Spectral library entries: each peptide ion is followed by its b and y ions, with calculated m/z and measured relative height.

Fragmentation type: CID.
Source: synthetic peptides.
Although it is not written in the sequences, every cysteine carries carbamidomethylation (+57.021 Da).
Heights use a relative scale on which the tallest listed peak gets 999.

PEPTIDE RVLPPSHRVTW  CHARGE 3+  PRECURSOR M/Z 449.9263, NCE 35
[205.097,250] y1
[233.660,214] b4^2
[256.177,36] b2
[282.187,71] b5^2
[306.145,143] y2
[325.703,36] b6^2
[349.690,428] y5^2
[369.261,999] b3
[393.206,71] y6^2
[394.232,107] b7^2
[405.213,71] y3
[441.733,107] y7^2
[466.314,71] b4
[472.283,321] b8^2
[490.259,250] y8^2
[521.817,357] b9^2
[546.801,36] y9^2
[561.314,214] y4
[563.366,606] b5
[572.341,642] b10^2
[650.398,143] b6
[698.373,285] y5
[785.405,178] y6
[882.458,107] y7

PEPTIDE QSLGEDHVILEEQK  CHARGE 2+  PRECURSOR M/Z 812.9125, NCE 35
[533.257,666] y4
[646.341,999] y5
[705.367,666] y12^2
[759.425,999] y6
[858.493,333] y7
[995.552,999] y8
[1110.579,333] y9

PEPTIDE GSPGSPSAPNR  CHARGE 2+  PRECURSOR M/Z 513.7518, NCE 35
[242.114,10] b3
[386.167,120] b5
[441.725,999] y9^2
[641.289,220] b8
[728.369,20] y7
[785.390,10] y8

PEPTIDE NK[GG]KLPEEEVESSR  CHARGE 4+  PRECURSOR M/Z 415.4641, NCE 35
[175.119,50] y1
[239.616,50] y4^2
[243.145,10] b3^2
[262.151,50] y2
[289.151,30] y5^2
[299.687,300] b4^2
[348.214,50] b5^2
[349.183,480] y3
[361.521,40] b8^3
[394.544,110] b9^3
[437.558,460] b10^3
[466.568,40] b11^3
[477.256,30] b7^2
[478.226,230] y4
[485.283,30] b3
[515.602,20] y12^3
[531.241,130] y9^2
[541.777,999] b8^2
[577.294,30] y5
[591.312,809] b9^2
[598.367,40] b4
[655.833,90] b10^2

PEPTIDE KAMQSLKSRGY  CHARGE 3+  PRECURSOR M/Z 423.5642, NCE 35
[182.081,10] y1
[305.669,30] y5^2
[330.181,20] b6^2
[331.180,30] b3
[362.211,20] y6^2
[395.204,50] y3
[405.727,50] y7^2
[469.756,30] y8^2
[482.236,120] y4
[535.277,390] y9^2
[544.306,40] b10^2
[546.270,20] b5
[570.795,999] y10^2
[610.331,100] y5
[659.354,10] b6
[810.447,20] y7

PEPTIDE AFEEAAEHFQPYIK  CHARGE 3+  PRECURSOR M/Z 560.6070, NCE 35
[219.113,70] b2
[348.155,20] b3
[466.753,10] y7^2
[477.198,10] b4
[520.313,30] y4
[531.274,40] y8^2
[548.235,20] b5
[566.793,20] y9^2
[580.754,20] b10^2
[602.311,50] y10^2
[666.833,120] y11^2
[731.354,999] y12^2
[804.888,30] y13^2

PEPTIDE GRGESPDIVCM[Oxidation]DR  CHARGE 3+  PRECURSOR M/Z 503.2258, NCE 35
[175.119,20] y1
[290.146,70] y2
[292.643,20] b6^2
[299.110,210] y4^2
[348.644,290] y5^2
[350.156,60] b7^2
[400.194,40] b4
[405.186,110] y6^2
[406.698,440] b8^2
[437.181,140] y3
[456.233,759] b9^2
[487.226,60] b5
[511.226,20] y8^2
[536.248,170] b10^2
[597.212,999] y4
[609.766,100] b11^2
[667.279,60] b12^2
[696.280,360] y5
[699.306,170] b7
[809.364,30] y6
[812.390,290] b8
[911.458,80] b9

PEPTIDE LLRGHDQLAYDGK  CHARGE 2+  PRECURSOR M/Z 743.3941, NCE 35
[319.161,160] y3
[383.277,80] b3
[410.725,130] b7^2
[440.298,10] b4
[455.219,10] y8^2
[467.267,160] b8^2
[482.225,270] y4
[502.785,360] b9^2
[553.262,270] y5
[577.357,110] b5
[584.317,110] b10^2
[630.310,120] y11^2
[641.831,370] b11^2
[666.346,130] y6
[670.341,200] b12^2
[686.852,30] y12^2
[692.384,999] b6
[794.404,420] y7
[820.442,200] b7
[909.431,100] y8
[933.526,330] b8
[1004.564,569] b9
[1046.490,20] y9
[1103.512,100] y10
[1167.627,360] b10
[1259.613,20] y11
[1282.654,809] b11
[1339.675,70] b12

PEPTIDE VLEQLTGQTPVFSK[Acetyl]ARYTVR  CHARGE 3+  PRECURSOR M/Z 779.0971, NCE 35
[342.202,30] b3
[470.261,50] b4
[511.791,30] y8^2
[538.298,30] y4
[583.345,130] b5
[585.325,30] y9^2
[683.385,180] y11^2
[684.393,120] b6
[733.909,290] y12^2
[741.414,50] b7
[797.939,190] y13^2
[826.449,999] y14^2
[869.473,80] b8
[876.973,719] y15^2
[933.515,410] y16^2
[970.520,30] b9
[997.545,280] y17^2
[1062.066,250] y18^2
[1118.608,10] y19^2

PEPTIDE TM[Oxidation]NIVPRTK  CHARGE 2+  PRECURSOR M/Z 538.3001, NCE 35
[248.160,10] y2
[249.090,130] b2
[363.133,110] b3
[404.262,50] y3
[414.259,100] y7^2
[465.247,50] b8^2
[476.217,340] b4
[487.776,70] y8^2
[501.314,999] y4
[575.286,170] b5
[600.383,619] y5
[672.339,10] b6
[713.467,170] y6
[827.510,450] y7
[828.440,210] b7
[929.487,30] b8

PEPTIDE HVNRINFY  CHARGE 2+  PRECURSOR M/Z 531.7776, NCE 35
[182.081,80] y1
[237.135,310] b2
[254.143,20] b4^2
[310.685,30] b5^2
[329.150,120] y2
[351.178,70] b3
[367.706,390] b6^2
[441.241,999] b7^2
[443.193,30] y3
[507.279,70] b4
[620.363,130] b5
[712.378,30] y5
[734.406,200] b6
[826.421,839] y6
[881.474,90] b7
[925.489,270] y7

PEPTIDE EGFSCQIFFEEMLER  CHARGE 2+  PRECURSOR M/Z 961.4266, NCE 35
[421.172,43] b4
[548.286,130] y4
[550.758,999] y8^2
[677.329,130] y5
[709.261,87] b6
[794.860,174] y12^2
[806.371,347] y6
[822.345,130] b7
[868.395,43] y13^2
[896.905,87] y14^2
[953.440,478] y7
[1100.508,651] y8
[1116.482,43] b9
[1213.592,217] y9
[1245.525,87] b10
[1341.651,87] y10
[1374.567,43] b11
[1505.608,43] b12
[1747.734,130] b14